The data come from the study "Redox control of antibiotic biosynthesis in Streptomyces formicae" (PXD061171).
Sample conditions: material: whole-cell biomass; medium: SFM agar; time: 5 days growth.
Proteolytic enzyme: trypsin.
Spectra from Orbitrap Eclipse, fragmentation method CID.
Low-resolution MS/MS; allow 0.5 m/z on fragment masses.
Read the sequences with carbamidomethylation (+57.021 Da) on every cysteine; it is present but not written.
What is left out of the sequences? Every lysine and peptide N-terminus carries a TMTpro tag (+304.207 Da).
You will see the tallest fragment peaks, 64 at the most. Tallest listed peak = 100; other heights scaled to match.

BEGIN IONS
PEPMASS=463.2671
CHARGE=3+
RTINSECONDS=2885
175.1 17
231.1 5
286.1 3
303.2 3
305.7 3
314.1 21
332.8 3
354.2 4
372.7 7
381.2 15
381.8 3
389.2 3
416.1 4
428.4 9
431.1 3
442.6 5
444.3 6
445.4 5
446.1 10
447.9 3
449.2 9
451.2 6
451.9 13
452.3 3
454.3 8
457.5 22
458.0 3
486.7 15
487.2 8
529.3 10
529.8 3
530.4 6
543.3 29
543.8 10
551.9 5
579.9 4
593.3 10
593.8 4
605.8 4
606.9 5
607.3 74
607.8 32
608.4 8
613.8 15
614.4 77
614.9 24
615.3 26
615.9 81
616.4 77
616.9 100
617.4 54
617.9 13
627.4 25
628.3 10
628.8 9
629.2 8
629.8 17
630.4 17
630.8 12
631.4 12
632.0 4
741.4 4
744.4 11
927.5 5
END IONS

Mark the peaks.
mz,ion
175.1,y1
286.1,y2-NH3
303.2,y2
314.1,y5^2
381.2,b3^2
416.1,y3
457.5,prec-H2O^3
486.7,b5^2
543.3,b6^2
607.3,b7^2
627.4,y5
628.3,y5 13C
630.4,b2-NH3
741.4,y6
744.4,b3-NH3
927.5,y7

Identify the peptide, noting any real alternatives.
RWNPNIQR
Assignment confidence: high, 99%

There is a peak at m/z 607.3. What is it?
The m/z 607.3 peak is b7^2, meaning the first 7 residues (RWNPNIQ), charge 2+.

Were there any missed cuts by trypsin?
1, on the C-terminal side of R1.

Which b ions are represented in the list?
b3, b5, b6 and b7.